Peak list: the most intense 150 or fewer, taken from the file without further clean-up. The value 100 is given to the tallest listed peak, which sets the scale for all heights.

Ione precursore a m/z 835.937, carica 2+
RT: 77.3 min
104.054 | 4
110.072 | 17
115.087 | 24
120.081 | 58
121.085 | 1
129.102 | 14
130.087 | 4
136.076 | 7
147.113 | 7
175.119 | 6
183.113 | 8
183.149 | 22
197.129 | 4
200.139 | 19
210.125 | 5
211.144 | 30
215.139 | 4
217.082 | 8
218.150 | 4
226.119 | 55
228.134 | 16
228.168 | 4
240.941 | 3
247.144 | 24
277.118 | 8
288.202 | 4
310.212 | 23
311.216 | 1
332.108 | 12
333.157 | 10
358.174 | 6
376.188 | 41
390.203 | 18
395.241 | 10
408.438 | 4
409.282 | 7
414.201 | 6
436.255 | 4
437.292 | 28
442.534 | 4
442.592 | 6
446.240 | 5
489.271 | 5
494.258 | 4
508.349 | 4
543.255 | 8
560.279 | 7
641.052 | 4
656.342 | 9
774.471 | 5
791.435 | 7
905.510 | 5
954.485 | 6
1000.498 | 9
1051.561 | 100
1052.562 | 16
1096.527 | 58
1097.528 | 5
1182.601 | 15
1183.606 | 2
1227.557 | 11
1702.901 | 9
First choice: VFELMPYGEGFLLR
Estimated confidence: high, 99%
Monoisotopic mass: 1669.8538 Da
Intensity explained: 38%
Bonds covered: 8 of 13
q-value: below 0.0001
Measured neutral mass: 1669.859 Da
Residues whose order the peaks leave open: V1-F2, G8-L12
Assignments: M immonium = 104.054, F immonium = 120.081, F immonium M+1 = 121.085, Y immonium = 136.076, y1 = 175.119, b2 = 247.144, y2 = 288.202, b3-H2O = 358.174, b3 = 376.188, int(FEL) = 390.203, b4 = 489.271, y7 = 791.435, y8 = 954.485, y9 = 1051.561, y9 M+1 = 1052.562, y10 = 1182.601, y10 M+1 = 1183.606

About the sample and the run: Sample conditions: material: cell pellet. Protein digestion was performed with trypsin. Note that the instrument was Q Exactive.